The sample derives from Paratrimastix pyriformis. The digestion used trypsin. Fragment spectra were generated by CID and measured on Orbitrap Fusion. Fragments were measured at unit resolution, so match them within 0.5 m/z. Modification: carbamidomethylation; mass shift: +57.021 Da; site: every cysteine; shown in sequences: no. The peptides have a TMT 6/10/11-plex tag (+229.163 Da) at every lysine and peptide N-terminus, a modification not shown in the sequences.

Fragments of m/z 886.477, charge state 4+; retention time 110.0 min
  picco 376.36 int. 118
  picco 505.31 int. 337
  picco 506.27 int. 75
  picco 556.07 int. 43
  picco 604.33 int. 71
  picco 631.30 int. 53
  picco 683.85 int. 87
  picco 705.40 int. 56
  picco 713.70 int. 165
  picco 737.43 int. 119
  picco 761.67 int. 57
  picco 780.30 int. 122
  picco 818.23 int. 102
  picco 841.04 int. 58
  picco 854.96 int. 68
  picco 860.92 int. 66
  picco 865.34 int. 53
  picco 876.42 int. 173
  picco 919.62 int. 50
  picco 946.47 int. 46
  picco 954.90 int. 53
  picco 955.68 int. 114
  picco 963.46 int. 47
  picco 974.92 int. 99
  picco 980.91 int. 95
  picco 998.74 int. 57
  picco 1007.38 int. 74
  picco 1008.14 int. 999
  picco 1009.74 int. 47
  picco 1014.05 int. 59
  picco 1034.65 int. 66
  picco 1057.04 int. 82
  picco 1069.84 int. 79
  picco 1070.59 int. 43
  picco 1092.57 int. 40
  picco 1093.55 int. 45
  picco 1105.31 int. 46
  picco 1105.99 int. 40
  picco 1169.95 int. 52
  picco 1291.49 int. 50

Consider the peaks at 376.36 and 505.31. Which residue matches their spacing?
The residue mass of glutamate (E) is 129.04, which matches the gap of 128.95.

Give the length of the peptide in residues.
Residues: 31.

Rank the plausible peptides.
GGKPPAGSPATAASAASASAAAELEEETVEK
Conf.: secure, 99%
Competing matches: none

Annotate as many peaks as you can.
376.36,y(1)
505.31,y(2)
604.33,y(3)
705.40,y(4)
963.46,y(6)
818.23,y(13)^2
556.07,b(8)^2
761.67,b(13)^2
876.42,b(16)^2
919.62,b(17)^2
998.74,b(19)^2
1069.84,b(21)^2
1105.31,b(22)^2
1169.95,b(23)^2
1093.55,b(8)-NH3
506.27,y(2)+i

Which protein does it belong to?
Eukaryotic translation initiation factor 5B (PAPYR_201, A0ABQ8UV46), residues 351 to 381.

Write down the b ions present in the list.
b8, b13, b16, b17, b19, b21, b22 and b23.

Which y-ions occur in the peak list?
y1, y2, y3, y4, y6 and y13.